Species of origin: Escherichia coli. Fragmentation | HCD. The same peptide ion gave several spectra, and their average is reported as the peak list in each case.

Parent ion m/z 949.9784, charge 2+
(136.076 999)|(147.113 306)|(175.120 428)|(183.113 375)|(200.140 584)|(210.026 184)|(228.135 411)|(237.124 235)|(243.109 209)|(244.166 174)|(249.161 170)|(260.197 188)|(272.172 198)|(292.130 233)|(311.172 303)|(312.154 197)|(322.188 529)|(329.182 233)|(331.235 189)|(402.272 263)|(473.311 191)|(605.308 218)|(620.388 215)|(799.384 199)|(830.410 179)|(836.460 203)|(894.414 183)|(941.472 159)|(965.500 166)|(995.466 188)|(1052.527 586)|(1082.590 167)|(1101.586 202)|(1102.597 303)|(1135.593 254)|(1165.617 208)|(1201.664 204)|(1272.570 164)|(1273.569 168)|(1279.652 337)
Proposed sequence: QVTYQNLSETDFAAALK, probability 0.99
Modifications: none | Molecular formula: C84H131N21O29 | Calculated monoisotopic mass: 1897.9422 Da | Intensity explained: 56% | Cleavages seen: 12 of 16
Peak assignments: 136.076: imm(Y), 147.113: y1, 200.140: a2, 228.135: b2, 243.109: internal QN, 260.197: y2, 292.130: internal YQ, 311.172: b3-H2O, 312.154: b3-NH3, 329.182: b3, 331.235: y3, 402.272: y4, 473.311: y5, 830.410: b7-NH3, 836.460: y8, 941.472: parent-NH3++, 965.500: y9, 1052.527: y10, 1165.617: y11, 1279.652: y12